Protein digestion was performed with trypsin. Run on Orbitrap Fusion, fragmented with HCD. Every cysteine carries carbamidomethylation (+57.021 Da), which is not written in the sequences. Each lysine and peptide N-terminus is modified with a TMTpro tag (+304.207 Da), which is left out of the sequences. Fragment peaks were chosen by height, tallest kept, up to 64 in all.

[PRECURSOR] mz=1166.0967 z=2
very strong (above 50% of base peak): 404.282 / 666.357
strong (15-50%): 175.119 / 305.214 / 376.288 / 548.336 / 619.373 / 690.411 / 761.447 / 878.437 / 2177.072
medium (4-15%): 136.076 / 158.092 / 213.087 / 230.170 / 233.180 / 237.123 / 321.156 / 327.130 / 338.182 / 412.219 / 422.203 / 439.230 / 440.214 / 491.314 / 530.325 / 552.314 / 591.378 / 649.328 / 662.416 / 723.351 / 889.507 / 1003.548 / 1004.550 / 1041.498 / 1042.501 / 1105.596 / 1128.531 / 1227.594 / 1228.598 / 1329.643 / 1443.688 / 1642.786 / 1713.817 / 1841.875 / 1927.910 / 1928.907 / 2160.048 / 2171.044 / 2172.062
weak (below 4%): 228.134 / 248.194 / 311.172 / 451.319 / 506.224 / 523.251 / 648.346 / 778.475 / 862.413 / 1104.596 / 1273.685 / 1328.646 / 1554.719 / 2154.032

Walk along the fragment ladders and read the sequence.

The precursor ion at m/z 1166.0967 carries charge 2+, so its neutral mass is 2330.179 Da.

y ions read from the C-terminal end; the starting point is water plus a proton (19.018):
y1 175.119: +156.101 = R
y2 338.182: +163.063 = Y
y3 439.230: +101.048 = T
y4 552.314: +113.084 = L/I
y5 666.357: +114.043 = N
y7 878.437: +212.080 = a gap consistent with D + P
y8 1041.498: +163.061 = Y
y9 1128.531: +87.033 = S
y10 1227.594: +99.063 = V
y11 1328.646: +101.052 = T
y? 1927.910: +599.264 = residues not identified by this step
From the end of the y ladder to the whole peptide (MH+): 403.28 = V with the terminal +304.21

b series | from N-terminus | start H+ (1.007):
b1 404.282: +403.275 = V with the terminal +304.21
b2 491.314: +87.032 = S
b3 548.336: +57.022 = G
b4 619.373: +71.037 = A
b5 690.411: +71.038 = A
b6 761.447: +71.036 = A
b7 889.507: +128.060 = Q
b8 1003.548: +114.041 = N
b9 1104.596: +101.048 = T

Partial sequence: VSGAAAQNTVSY[212.080 Da]NLTYR. Any L could be I.

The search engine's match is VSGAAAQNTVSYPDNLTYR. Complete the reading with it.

- PD: calculated 212.080, observed 212.080
The peptide's calculated mass is 2330.183 Da.

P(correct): 99%
Annotation: imm Y 136.076 | y1-NH3 158.092 | y1 175.119 | internal PD 213.087 | internal NL 228.134 | intact tag 305.214 | y2-NH3 321.156 | internal PDN 327.130 | y2 338.182 | a1 376.288 | b1 404.282 | y3-NH3 422.203 | y3 439.230 | internal PDNL 440.214 | b2 491.314 | b3-H2O 530.325 | b3 548.336 | y4 552.314 | a4 591.378 | b4 619.373 | y5-H2O 648.346 | y5-NH3 649.328 | a5 662.416 | y5 666.357 | b5 690.411 | b6 761.447 | y7 878.437 | b7 889.507 | b8 1003.548 | b8 iso1 1004.550 | y8 1041.498 | y8 iso1 1042.501 | b9 1104.596 | b9 iso1 1105.596 | y9 1128.531 | y10 1227.594 | y10 iso1 1228.598 | y11 1328.646 | y18 1927.910